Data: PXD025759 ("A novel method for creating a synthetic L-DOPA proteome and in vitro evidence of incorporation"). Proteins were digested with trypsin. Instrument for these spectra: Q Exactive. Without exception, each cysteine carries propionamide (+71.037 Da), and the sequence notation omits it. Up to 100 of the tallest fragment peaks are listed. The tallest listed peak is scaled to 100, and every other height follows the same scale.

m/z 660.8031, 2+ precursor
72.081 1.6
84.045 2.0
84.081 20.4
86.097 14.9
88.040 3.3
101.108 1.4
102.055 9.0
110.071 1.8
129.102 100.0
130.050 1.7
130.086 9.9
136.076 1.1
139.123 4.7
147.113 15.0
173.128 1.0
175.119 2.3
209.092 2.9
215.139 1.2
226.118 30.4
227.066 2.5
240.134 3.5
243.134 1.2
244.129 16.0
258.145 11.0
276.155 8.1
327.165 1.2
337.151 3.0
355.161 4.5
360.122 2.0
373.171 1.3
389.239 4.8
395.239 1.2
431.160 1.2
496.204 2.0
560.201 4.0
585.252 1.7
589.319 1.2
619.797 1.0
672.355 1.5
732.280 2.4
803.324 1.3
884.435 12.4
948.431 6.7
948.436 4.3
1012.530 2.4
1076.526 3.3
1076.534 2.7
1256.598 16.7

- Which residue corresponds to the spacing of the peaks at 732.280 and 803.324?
  The match is alanine (A): gap 71.044, residue mass 71.037.

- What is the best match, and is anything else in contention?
  [Acetyl]-SDKPDM[Oxidation]AEIEK - 0.99

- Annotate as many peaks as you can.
  84.045 imm. E-H2O; 84.081 imm. K-NH3; 86.097 imm. L/I; 88.040 imm. D; 101.108 imm. K; 102.055 a1; 129.102 y1-H2O; 130.050 b1; 130.086 y1-NH3; 147.113 y1; 227.066 b2-H2O; 258.145 y2-H2O; 276.155 y2; 355.161 b3-H2O; 360.122 int(PDM[Oxidation]); 373.171 b3; 389.239 y3; 431.160 int(PDM[Oxidation]A); 560.201 int(PDM[Oxidation]AE); 585.252 b5; 589.319 y5; 672.355 y6-CH4SO; 732.280 b6; 803.324 b7; 884.435 y8-CH4SO; 948.436 y8; 1012.530 y9-CH4SO; 1076.526 y9

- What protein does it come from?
  Thymosin beta-4 (TMSB4X, P62328), residues 2 to 12.

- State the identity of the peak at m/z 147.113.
  The peak at m/z 147.113 is assigned to y1, which represents the last residue (K), charge 1+.